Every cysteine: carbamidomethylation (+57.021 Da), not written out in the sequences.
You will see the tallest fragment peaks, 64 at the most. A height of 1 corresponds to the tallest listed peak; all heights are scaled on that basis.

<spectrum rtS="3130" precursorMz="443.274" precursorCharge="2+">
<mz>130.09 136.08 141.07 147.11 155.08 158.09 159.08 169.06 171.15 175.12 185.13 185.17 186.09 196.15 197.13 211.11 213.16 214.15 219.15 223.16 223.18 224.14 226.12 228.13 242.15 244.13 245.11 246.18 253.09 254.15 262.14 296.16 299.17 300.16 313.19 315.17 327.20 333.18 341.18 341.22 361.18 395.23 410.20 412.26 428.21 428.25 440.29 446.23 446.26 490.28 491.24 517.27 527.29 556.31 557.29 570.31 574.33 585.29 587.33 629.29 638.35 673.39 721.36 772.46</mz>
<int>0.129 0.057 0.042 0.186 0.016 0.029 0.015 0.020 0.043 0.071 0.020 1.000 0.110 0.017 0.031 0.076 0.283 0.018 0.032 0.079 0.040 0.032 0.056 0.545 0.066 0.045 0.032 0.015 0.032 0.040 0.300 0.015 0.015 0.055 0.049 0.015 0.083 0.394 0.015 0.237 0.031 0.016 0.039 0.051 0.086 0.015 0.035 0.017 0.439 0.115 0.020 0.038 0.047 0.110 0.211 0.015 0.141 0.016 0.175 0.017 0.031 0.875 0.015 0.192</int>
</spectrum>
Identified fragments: [(147.11, "y1 +K"), (262.14, "y2 +D"), (333.18, "y3 +A"), (446.26, "y4 +L"), (673.39, "y6 +VQ"), (772.46, "y7 +V"), (213.16, "b2 +LV"), (440.29, "b4 +VQ"), (130.09, "y1-NH3"), (244.13, "y2-H2O"), (245.11, "y2-NH3"), (315.17, "y3-H2O"), (428.25, "y4-H2O"), (556.31, "y5-H2O"), (557.29, "y5-NH3"), (185.17, "a2"), (185.13, "internal LA"), (214.15, "internal QL-CO"), (228.13, "internal VQ"), (242.15, "internal QL"), (300.16, "internal LAD"), (313.19, "internal QLA"), (327.20, "internal VVQ"), (341.22, "internal VQL"), (412.26, "internal VQLA"), (428.21, "internal QLAD")]
Shortlist:
1. LVVQLADK | 99%
Modifications: none
Monoisotopic mass: 884.5331 Da
Backbone bonds with an ion: 6 of 7
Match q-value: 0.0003
Measured neutral mass: 884.533 Da
Residues whose order the peaks leave open: V3-Q4

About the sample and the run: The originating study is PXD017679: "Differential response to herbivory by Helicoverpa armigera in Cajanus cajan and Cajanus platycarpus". The sample under study is from Cajanus cajan. Experimental condition: material: leaf. Peptides were produced with trypsin as the protease. MS/MS acquired on Q Exactive HF.